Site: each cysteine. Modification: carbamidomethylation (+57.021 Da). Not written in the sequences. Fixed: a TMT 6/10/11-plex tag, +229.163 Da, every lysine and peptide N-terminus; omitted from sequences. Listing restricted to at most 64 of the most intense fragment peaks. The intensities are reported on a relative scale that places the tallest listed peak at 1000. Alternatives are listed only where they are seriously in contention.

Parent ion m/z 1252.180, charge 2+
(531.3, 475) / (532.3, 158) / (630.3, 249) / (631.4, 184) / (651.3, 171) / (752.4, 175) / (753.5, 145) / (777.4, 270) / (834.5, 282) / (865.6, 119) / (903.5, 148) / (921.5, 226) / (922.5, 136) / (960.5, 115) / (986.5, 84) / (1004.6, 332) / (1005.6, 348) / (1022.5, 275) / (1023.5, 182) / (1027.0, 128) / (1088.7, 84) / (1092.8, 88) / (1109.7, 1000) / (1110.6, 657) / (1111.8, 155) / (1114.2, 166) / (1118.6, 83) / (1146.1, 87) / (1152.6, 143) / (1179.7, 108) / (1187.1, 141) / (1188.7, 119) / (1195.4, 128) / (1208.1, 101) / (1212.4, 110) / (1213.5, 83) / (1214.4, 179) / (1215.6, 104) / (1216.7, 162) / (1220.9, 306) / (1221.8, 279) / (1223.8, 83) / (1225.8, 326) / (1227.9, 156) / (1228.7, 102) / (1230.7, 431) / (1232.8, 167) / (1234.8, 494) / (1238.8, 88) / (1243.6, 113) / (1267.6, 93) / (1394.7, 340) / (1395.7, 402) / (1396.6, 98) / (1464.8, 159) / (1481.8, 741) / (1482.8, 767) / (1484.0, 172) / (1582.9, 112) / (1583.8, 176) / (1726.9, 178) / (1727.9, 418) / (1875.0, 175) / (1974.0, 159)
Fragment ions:
1109.7  y8
1482.8  y11 M+1
1481.8  y11
1110.6  y8 M+1
531.3  b3
1394.7  b11
1004.6  b8-H2O
834.5  b6
1022.5  b8
777.4  b5
630.3  b4
921.5  b7
1023.5  b8 M+1
1726.9  y14
752.4  y5
651.3  y4
1464.8  y11-NH3
532.3  b3 M+1
903.5  b7-H2O
922.5  b7 M+1
865.6  y6
1582.9  y12
Proposed peptide: SVDVFGSTPFQPFLTSTSK [very high, 99%]
Mods: only the fixed ones
Chemical formula: C110[13C]8H181N23[15N]2O34
Cleavages seen: 10 of 18
Source protein: BMP-2-inducible protein kinase (BMP2K, Q9NSY1)
Residues: 928-946
Protein's organism: Homo sapiens
Observed mass: 2502.345 Da
Residues the ladder does not order: S1-D3, P9-Q11, P12-F13, S16-K19

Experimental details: Organism of origin: Homo sapiens. Recorded for this sample: fraction: 5. Protease used: trypsin. Acquired on Orbitrap Fusion Lumos with CID. MS2 resolution: low (0.5 m/z tolerance).